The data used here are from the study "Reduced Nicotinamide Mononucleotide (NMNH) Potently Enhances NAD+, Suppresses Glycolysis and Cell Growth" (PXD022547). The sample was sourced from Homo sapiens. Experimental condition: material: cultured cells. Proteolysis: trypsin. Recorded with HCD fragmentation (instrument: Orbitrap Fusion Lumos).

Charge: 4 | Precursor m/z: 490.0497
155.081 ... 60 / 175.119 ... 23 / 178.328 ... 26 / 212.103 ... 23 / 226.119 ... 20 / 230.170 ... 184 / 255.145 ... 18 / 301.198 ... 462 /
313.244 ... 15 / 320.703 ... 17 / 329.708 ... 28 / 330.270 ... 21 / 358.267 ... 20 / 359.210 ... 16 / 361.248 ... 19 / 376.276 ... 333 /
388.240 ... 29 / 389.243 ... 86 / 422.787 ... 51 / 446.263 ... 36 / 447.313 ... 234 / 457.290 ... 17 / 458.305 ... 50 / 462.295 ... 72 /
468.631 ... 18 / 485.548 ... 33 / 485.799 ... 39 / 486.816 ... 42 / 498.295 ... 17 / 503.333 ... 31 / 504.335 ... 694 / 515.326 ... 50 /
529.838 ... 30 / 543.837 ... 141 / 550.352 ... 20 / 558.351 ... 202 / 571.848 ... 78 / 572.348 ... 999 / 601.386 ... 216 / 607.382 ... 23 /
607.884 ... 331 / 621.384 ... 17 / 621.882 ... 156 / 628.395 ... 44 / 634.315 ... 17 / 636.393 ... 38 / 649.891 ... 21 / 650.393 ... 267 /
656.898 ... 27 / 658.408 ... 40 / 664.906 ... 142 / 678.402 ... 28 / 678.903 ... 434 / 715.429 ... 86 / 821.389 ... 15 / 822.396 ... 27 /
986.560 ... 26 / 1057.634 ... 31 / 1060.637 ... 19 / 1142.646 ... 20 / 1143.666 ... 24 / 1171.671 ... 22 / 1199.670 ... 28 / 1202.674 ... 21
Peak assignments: y1 at 376.28; y2 at 447.31; y3 at 504.34; y4 at 601.39; y4++ at 301.20; y5 at 658.41; y5++ at 329.71; y6 at 715.43; b2++ at 358.27; b3++ at 422.79; b4++ at 458.31; b5++ at 486.82; b6++ at 515.33; b7++ at 543.84; b8++ at 572.35; b9++ at 621.88; b10++ at 650.39; b11++ at 678.90; a1 at 330.27; prec-H2O++++ at 485.55; int GP at 155.08; int GGP at 212.10; int PGA at 226.12; intact tag at 230.17; prec-H2O++++ isotope at 485.80
Call: K(+229.16)K(+229.16)EAGGGGVGGPGAK(+229.16)
ID confidence: 0.65
Close rivals: (+229.16)-KK(+229.16)EAGGGGVGGPGAK(+229.16) (0.35)
The site of the modification is ambiguous.
Protein match: SERPINE1 mRNA-binding protein 1 (SERBP1, Q8NC51); Position in protein: 38-52; Observed mass: 1956.170 Da